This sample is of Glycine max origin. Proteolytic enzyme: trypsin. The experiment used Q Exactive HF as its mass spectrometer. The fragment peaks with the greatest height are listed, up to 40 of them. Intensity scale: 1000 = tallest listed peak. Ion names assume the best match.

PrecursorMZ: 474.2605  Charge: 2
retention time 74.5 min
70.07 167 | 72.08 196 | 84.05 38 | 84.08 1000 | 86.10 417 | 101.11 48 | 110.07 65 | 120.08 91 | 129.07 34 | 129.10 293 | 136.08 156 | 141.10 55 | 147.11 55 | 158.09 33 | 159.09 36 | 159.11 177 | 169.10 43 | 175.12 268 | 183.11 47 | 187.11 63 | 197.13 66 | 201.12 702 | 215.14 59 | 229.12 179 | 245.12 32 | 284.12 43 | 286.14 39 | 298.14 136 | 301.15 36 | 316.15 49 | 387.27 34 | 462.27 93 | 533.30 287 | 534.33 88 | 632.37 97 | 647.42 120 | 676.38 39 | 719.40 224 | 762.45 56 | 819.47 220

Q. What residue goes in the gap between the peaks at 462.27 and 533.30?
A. The separation is 71.03, consistent with alanine (A) at residue mass 71.04.

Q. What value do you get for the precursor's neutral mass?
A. First m/z − 1.00728, then × 2: 946.506 Da.

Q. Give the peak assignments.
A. 72.08 imm(V), 86.10 imm(L/I), 158.09 y1-NH3, 159.11 internal SV-CO, 169.10 internal SV-H2O, 175.12 y1, 187.11 internal SV, 201.12 a2, 229.12 b2, 245.12 y2-NH3, 298.14 b3-H2O, 316.15 b3, 462.27 y4, 533.30 y5, 632.37 y6, 719.40 y7

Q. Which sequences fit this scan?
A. DLSVASLSR
How sure: very high, 99%
Other possibilities: none
Probably mixed in: KGDLFLVR, charge 2, m/z 474.29; its peaks: 301.15 b3, 387.27 y3, 647.42 y5, 762.45 y6, 819.47 y7